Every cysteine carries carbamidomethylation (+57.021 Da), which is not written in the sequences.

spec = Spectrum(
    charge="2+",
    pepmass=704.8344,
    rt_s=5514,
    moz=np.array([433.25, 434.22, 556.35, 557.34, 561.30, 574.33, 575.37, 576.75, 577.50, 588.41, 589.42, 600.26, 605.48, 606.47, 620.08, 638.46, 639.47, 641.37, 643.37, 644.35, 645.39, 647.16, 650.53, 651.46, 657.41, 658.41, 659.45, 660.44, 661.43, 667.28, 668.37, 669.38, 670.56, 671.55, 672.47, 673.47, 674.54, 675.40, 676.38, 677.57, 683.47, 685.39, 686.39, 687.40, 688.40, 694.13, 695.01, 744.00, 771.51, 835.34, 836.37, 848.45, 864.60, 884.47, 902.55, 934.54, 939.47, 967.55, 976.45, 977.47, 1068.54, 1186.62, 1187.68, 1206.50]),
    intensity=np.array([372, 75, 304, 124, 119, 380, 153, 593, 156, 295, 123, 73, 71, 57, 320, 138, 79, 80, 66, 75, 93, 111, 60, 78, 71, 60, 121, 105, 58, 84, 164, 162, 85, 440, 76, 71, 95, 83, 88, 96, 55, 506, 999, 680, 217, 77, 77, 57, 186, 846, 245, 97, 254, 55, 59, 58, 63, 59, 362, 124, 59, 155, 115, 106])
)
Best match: IYPTVNCQPLGM(ox) (very strong, 98%)
PTMs: oxidation on M12
Formula: C61H97N15O19S2
Monoisotopic mass: 1407.6527 Da
Precursor error: +1.1 ppm
Explained intensity: 33%
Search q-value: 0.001
Observed mass: 1407.654 Da
Order not shown by the fragments: I1-T4, P9-L10, G11-M12
Assigned peaks:
  433.25 y4
  561.30 y5
  835.34 y7
  934.54 y8
  574.33 b5
  688.40 b6
  848.45 b7
  976.45 b8
  1186.62 b10
  556.35 b5-H2O
  434.22 y4 M+1
  557.34 b5-H2O M+1
  575.37 b5 M+1
  836.37 y7 M+1
  977.47 b8 M+1
  1187.68 b10 M+1

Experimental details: The sample was taken from Homo sapiens. The study compares the proteome of ruptured (ulcerated) regions of human carotid atherosclerotic plaques with stable plaque tissue from the same specimens, using the PROTOMAP approach. Recorded for this sample: material: carotid atherosclerotic plaque tissue; clinical group: carotid atherosclerosis; method: SDS-PAGE in-gel tryptic digest, label-free LC-MS/MS; fraction: gel band 16. Proteins were proteolysed with trypsin. The method of fragmentation was CID. Fragment masses are of low resolution, good to about 0.5 m/z.